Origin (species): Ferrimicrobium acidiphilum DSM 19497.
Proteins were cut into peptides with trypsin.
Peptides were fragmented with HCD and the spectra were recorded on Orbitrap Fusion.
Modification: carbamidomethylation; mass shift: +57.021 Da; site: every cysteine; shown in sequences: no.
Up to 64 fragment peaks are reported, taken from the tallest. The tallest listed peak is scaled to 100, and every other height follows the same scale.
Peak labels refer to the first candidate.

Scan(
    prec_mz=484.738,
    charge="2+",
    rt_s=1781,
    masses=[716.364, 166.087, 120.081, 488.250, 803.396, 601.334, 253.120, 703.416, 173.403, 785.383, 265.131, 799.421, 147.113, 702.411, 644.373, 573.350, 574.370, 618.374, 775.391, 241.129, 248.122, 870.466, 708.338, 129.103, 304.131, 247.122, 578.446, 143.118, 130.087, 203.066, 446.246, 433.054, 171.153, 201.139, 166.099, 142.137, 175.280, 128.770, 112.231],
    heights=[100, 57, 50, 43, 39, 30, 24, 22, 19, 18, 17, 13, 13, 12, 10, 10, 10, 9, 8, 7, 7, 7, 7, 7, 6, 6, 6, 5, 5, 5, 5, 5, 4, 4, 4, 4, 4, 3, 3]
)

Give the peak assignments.
y1 166.09
y2 253.12
b4 488.25
b5 601.33
b6 716.36
b7 803.40
b2-NH3 241.13
b7-H2O 785.38
internal-DS 203.07
immonium F 120.08

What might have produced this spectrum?
TRTEIDSF [fairly confident]